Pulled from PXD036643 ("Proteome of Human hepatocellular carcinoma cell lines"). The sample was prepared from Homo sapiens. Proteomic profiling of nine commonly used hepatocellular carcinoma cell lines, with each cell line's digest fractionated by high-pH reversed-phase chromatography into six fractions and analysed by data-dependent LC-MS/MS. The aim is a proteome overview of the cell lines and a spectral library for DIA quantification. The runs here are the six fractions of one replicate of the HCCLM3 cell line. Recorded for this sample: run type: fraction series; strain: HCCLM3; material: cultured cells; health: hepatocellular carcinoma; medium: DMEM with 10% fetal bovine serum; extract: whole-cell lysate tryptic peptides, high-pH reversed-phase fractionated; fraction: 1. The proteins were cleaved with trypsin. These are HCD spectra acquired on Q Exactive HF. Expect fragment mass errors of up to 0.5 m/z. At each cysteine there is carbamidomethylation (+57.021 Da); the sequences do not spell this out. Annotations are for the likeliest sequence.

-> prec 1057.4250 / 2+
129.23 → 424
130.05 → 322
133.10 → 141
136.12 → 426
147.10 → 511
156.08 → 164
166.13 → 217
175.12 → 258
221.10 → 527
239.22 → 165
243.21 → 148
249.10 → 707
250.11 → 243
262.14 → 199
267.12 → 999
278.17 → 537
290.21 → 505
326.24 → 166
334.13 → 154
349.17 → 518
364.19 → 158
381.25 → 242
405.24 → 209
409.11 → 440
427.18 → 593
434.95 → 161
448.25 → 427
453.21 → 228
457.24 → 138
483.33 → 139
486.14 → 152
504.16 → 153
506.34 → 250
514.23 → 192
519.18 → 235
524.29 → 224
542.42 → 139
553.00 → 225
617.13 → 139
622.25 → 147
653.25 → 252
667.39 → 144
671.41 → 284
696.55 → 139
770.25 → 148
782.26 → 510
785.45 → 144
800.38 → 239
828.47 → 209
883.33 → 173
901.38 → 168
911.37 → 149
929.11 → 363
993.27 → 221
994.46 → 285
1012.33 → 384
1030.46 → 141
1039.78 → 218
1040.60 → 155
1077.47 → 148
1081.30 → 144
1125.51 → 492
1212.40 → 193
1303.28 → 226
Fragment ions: 147.10 [y1 +K] | 278.17 [y2 +M] | 349.17 [y3 +A] | 448.25 [y4 +V] | 519.18 [y5 +A] | 486.14 [y8++ +CEY] | 267.12 [b2 +EH] | 427.18 [b3 +C] | 800.38 [b6 +EDE] | 929.11 [b7 +E] | 1030.46 [b8 +T] | 883.33 [b14++] | 249.10 [b2-H2O] | 409.11 [b3-H2O] | 653.25 [b5-H2O] | 782.26 [b6-H2O] | 911.37 [b7-H2O] | 1012.33 [b8-H2O] | 1125.51 [b9-H2O] | 239.22 [a2] | 901.38 [a7] | 136.12 [Y immonium]
Suggested sequence: EHCEDEETLCEYAVAMK, probability 0.99
Modified residues: only the fixed ones; Theoretical neutral mass: 2112.8438 Da; Share of listed intensity explained: 49%; Cleavages seen: 11 of 16; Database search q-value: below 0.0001; Protein: S-adenosylmethionine sensor upstream of mTORC1 (SAMTOR, Q1RMZ1); Organism: Homo sapiens